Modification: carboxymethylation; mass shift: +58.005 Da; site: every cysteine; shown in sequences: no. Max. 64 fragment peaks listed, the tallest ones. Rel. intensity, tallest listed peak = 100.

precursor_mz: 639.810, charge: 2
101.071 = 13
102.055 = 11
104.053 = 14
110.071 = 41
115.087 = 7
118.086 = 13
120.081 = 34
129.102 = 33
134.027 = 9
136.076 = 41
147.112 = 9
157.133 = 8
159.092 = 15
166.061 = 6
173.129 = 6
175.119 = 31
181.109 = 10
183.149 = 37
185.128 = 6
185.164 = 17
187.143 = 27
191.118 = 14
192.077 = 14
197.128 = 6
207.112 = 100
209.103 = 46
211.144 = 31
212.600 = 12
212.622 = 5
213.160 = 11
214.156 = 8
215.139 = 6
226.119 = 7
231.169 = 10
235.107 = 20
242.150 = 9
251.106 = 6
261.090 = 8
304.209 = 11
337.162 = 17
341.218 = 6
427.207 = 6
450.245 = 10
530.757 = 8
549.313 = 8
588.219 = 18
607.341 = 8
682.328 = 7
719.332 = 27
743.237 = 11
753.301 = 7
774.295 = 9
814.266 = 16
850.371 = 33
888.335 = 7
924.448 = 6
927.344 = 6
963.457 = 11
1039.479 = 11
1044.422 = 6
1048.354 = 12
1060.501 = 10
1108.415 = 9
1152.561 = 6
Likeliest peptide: AFPLMGETQER (confident)
Chemical formula: C55H87N15O18S | Explained intensity: 21% | Cleavages seen: 5 of 10 | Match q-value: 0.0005 | Order not fixed by the main ion series: A1-F2, G6-E10
Labelled peaks:
101.071 = 13 <immonium Q>
102.055 = 11 <immonium E>
104.053 = 14 <immonium M>
110.071 = 41 <?>
115.087 = 7 <?>
118.086 = 13 <?>
120.081 = 34 <immonium F>
129.102 = 33 <?>
134.027 = 9 <?>
136.076 = 41 <?>
147.112 = 9 <?>
157.133 = 8 <?>
159.092 = 15 <?>
166.061 = 6 <?>
173.129 = 6 <?>
175.119 = 31 <y1>
181.109 = 10 <?>
183.149 = 37 <?>
185.128 = 6 <?>
185.164 = 17 <?>
187.143 = 27 <?>
191.118 = 14 <a2>
192.077 = 14 <?>
197.128 = 6 <?>
207.112 = 100 <?>
209.103 = 46 <?>
211.144 = 31 <?>
212.600 = 12 <?>
212.622 = 5 <?>
213.160 = 11 <?>
214.156 = 8 <?>
215.139 = 6 <?>
226.119 = 7 <?>
231.169 = 10 <?>
235.107 = 20 <?>
242.150 = 9 <?>
251.106 = 6 <?>
261.090 = 8 <?>
304.209 = 11 <?>
337.162 = 17 <?>
341.218 = 6 <?>
427.207 = 6 <?>
450.245 = 10 <?>
530.757 = 8 <y9++>
549.313 = 8 <?>
588.219 = 18 <?>
607.341 = 8 <?>
682.328 = 7 <?>
719.332 = 27 <y6>
743.237 = 11 <?>
753.301 = 7 <?>
774.295 = 9 <?>
814.266 = 16 <?>
850.371 = 33 <y7>
888.335 = 7 <?>
924.448 = 6 <?>
927.344 = 6 <?>
963.457 = 11 <y8>
1039.479 = 11 <?>
1044.422 = 6 <?>
1048.354 = 12 <?>
1060.501 = 10 <y9>
1108.415 = 9 <?>
1152.561 = 6 <?>
Another precursor seems to contribute: AHQLVMEGYNWCHDR, 3+, precursor 639.61. Ions: b2 209.103, b3 337.162, y3 427.207, b4 450.245, b5 549.313, y4 588.219, y5 774.295, y6 888.335

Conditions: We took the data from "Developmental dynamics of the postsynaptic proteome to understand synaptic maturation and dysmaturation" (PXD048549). Species in the dataset: Callithrix jacchus and Mus musculus. Experimental condition: health: normal; time: adult; extract: postsynaptic density fraction. The enzyme used for digestion was trypsin. MS instrument: Q Exactive HF-X | fragmentation: HCD.